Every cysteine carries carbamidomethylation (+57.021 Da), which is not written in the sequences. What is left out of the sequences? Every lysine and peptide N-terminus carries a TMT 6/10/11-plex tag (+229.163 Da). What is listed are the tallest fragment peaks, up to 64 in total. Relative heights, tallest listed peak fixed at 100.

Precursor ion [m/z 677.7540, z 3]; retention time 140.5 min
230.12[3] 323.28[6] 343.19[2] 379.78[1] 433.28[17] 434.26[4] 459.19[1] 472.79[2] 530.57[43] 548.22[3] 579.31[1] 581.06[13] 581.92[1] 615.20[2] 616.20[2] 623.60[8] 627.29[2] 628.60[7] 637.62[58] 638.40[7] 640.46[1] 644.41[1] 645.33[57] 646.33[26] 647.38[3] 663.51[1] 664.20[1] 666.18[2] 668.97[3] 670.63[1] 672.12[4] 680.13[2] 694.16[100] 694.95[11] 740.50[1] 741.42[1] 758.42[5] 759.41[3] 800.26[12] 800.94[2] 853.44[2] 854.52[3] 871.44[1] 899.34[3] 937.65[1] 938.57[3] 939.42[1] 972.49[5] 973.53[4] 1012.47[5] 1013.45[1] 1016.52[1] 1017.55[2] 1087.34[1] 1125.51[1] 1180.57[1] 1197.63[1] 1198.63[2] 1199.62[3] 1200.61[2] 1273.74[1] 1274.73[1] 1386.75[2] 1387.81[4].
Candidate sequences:
1. KFPLDTLIPDGK (very high)
Mods: only the fixed ones | Molecular formula: C87[13C]12H162N17[15N]3O24 | Backbone bonds with an ion: 6 of 11 | Source protein: Vascular endothelial growth factor receptor 1 (FLT1, P17948) | Position in protein: 171-182 | Species: Homo sapiens | Precursor neutral mass: 2030.240 Da
Peak annotations: y4²⁺ 323.28, y2 433.28, y2 iso1 434.26, b5²⁺ 530.57, y3 548.22, b6²⁺ 581.06, b7²⁺ 637.62, y4 645.33, y4 iso1 646.33, b8²⁺ 694.16, y5 758.42, y5 iso1 759.41, b10²⁺ 800.26, y6-NH3 854.52, y7 972.49, y7 iso1 973.53

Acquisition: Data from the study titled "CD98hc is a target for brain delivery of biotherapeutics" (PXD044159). Sample: Homo sapiens. Protease used: trypsin. Setup: Orbitrap Fusion, CID. Fragment tolerance: 0.5 m/z.